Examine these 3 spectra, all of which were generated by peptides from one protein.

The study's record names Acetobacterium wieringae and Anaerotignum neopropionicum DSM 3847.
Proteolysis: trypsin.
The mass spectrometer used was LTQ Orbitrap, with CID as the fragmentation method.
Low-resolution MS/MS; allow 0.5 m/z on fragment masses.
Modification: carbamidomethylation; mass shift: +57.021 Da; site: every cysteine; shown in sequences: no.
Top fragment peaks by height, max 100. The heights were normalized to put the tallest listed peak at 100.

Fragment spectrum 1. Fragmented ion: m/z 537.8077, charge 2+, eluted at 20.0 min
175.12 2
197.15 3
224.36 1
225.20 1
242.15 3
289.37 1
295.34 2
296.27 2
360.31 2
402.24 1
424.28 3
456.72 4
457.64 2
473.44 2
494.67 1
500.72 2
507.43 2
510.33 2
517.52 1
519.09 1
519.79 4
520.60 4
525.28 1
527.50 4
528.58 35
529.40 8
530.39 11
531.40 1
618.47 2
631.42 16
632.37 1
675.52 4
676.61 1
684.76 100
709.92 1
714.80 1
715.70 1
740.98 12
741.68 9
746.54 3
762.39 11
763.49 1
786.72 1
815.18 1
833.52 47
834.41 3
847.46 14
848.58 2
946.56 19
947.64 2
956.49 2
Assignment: KIAMTGLAGGR 99%
Identified fragments: 242.15 is b2, 360.31 is y4, 527.50 is b5-H2O, 528.58 is precursor-H2O²⁺, 530.39 is y6, 531.40 is y6 13C, 631.42 is y7, 632.37 is y7 13C, 762.39 is y8, 763.49 is y8 13C, 833.52 is y9, 834.41 is y9 13C, 946.56 is y10, 947.64 is y10 13C

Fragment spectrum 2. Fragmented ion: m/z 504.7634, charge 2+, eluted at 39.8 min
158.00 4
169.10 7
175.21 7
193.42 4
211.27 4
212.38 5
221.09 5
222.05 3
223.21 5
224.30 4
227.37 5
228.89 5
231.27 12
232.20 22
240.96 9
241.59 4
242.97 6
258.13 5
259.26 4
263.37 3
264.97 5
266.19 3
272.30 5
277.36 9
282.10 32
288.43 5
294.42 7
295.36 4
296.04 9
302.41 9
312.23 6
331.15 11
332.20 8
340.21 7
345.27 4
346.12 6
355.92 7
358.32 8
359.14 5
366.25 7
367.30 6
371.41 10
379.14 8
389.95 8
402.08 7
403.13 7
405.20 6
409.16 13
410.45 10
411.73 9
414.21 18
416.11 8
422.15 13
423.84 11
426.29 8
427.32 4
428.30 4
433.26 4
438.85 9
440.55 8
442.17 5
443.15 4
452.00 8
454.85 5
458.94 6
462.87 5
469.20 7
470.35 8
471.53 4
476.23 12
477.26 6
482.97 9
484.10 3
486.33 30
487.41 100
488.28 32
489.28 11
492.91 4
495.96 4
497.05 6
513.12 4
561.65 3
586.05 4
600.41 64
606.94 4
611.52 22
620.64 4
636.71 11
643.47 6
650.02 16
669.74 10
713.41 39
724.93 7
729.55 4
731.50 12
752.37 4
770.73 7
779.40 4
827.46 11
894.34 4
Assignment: VCVQLLGGY 99%
Identified fragments: 232.20 is a2, 296.04 is y3, 331.15 is a3, 409.16 is y4, 469.20 is b4-H2O, 487.41 is b4, 488.28 is b4 13C, 600.41 is b5, 713.41 is b6, 752.37 is b7-H2O, 827.46 is b8

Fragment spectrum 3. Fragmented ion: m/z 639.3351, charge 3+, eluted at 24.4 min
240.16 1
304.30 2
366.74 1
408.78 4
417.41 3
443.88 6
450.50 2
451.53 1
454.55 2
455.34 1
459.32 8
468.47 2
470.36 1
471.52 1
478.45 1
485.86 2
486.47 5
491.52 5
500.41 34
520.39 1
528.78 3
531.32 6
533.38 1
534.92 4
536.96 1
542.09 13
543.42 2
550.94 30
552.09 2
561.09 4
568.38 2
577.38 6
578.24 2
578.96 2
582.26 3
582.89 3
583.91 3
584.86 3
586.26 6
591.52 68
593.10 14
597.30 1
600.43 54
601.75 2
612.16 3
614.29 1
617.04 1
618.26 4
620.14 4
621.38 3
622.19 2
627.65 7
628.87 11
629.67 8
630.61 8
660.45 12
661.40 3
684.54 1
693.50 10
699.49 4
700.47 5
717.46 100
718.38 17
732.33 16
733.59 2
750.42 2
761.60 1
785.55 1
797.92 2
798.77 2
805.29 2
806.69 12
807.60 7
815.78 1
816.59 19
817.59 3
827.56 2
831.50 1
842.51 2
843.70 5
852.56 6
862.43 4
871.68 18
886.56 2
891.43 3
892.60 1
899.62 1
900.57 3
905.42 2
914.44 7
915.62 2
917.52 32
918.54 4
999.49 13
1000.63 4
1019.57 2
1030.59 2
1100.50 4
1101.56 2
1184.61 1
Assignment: VLDRTM(ox)PGITVGENIER 99%
Identified fragments: 304.30 is y2, 417.41 is y3, 443.88 is b8²⁺, 459.32 is y8²⁺, 500.41 is b9²⁺, 531.32 is y4, 542.09 is b10-H2O²⁺, 550.94 is b10²⁺, 591.52 is b11-H2O²⁺, 593.10 is y11²⁺, 600.43 is b11²⁺, 628.87 is b12²⁺, 660.45 is y5, 661.40 is y5 13C, 693.50 is b13²⁺, 699.49 is y6-H2O, 717.46 is y6, 718.38 is y6 13C, 732.33 is b6, 806.69 is b15²⁺, 816.59 is y7, 817.59 is y7 13C, 852.56 is y15²⁺, 871.68 is b16²⁺, 886.56 is b8, 917.52 is y8, 918.54 is y8 13C, 999.49 is b9, 1000.63 is b9 13C, 1030.59 is y9, 1100.50 is b10, 1101.56 is b10 13C

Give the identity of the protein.
Acyl-CoA dehydrogenase (acdA_1, A0A136WBL6, Anaerotignum neopropionicum).

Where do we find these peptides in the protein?
VLDRTMPGITVGENIER (185-201), KIAMTGLAGGR (233-243), VCVQLLGGY (333-341).

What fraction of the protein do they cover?
37 of its 379 residues (10%).